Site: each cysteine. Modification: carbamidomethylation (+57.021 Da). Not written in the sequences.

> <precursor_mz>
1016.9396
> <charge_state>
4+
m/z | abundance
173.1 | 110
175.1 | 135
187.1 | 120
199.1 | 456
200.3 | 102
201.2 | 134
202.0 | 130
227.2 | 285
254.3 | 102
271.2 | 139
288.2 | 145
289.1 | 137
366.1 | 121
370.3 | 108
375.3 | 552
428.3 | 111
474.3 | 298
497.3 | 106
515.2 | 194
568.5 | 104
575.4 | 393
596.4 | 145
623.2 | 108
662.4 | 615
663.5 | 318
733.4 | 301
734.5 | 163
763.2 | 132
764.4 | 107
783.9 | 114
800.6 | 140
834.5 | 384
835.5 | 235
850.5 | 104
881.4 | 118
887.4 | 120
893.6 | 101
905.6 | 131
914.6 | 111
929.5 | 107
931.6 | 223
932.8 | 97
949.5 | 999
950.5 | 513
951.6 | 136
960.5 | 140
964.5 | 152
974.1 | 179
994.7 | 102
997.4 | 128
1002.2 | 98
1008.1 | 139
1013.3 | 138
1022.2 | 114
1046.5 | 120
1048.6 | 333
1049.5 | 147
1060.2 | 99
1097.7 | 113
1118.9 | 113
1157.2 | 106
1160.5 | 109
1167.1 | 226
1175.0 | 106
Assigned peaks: 175.1 is y1, 288.2 is y2, 375.3 is y3, 474.3 is y4, 575.4 is y5, 662.4 is y6, 733.4 is y7, 834.5 is y8, 949.5 is y9, 1048.6 is y10, 887.4 is y17^2+, 227.2 is b2, 428.3 is b4, 929.5 is b9, 271.2 is y2-17, 596.4 is b6-18, 199.1 is a2, 800.6 is b8 or b16-98^2+, 960.5 is y19-98^2+ or y28-98^3+, 1097.7 is b21-98^2+ or y21-18^2+, 663.5 is y6 isotope, 734.5 is y7 isotope, 835.5 is y8 isotope, 950.5 is y9 isotope, 1049.5 is y10 isotope
Leading candidate: LLSNSVDAECEGGST[Phospho]PRPPEDALS[Phospho]GDSDVDTASTVSLR
Match confidence: very low
Runners-up: LLSNSVDAECEGGST[Phospho]PRPPEDALSGDS[Phospho]DVDTASTVSLR - very low; LLSNSVDAECEGGS[Phospho]TPRPPEDALS[Phospho]GDSDVDTASTVSLR - very low; LLSNSVDAECEGGS[Phospho]TPRPPEDALSGDS[Phospho]DVDTASTVSLR - very low
The doubt is over which residue is modified.
Measured neutral mass: 4063.729 Da

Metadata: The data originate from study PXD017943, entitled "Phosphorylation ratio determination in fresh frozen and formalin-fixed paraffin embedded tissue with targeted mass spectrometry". Sample: Homo sapiens. Sample details: material: fresh frozen brain tissue; clinical group: normal brain. Mass spectrometer used: Orbitrap Fusion Lumos. Fragment masses are of low resolution, good to about 0.5 m/z.